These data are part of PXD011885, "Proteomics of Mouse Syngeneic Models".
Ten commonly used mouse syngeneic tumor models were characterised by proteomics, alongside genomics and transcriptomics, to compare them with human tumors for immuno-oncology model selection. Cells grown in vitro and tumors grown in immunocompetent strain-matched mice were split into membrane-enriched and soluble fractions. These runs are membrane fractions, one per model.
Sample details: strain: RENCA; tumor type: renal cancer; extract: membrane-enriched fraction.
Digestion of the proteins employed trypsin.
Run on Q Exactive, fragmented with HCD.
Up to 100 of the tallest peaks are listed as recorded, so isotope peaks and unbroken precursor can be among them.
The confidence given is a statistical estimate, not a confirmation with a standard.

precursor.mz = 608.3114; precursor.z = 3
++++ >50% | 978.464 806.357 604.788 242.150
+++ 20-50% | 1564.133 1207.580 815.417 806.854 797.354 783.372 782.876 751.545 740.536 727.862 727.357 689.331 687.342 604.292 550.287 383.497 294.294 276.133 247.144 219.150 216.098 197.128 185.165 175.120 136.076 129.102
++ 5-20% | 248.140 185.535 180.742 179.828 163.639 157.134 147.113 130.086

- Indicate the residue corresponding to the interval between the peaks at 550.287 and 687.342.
  The two peaks differ by 137.055; this matches histidine (H), residue mass 137.059.

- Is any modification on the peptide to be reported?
  Nope.

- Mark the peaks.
  147.113: y1, 550.287: y5, 687.342: y6, 978.464: y8, 1207.580: y10, 604.292: y10 2+, 727.357: y12 2+, 242.150: b3, 129.102: y1-H2O, 130.086: y1-NH3, 782.876: y13-NH3 2+, 219.150: internal-FV-CO, 247.144: internal-FV, 248.140: internal-QF-CO, 276.133: internal-QF, 136.076: imm(Y), 727.862: y12 2+ 13C, 783.372: y13-NH3 2+ 13C

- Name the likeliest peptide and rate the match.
  GAIQFVTQYQHSSTQK
Confidence: high

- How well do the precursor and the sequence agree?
  The calculated value is m/z 608.3076, and the resulting error is +6.3 ppm.

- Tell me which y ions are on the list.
  y1, y5, y6, y8, y10 and y12.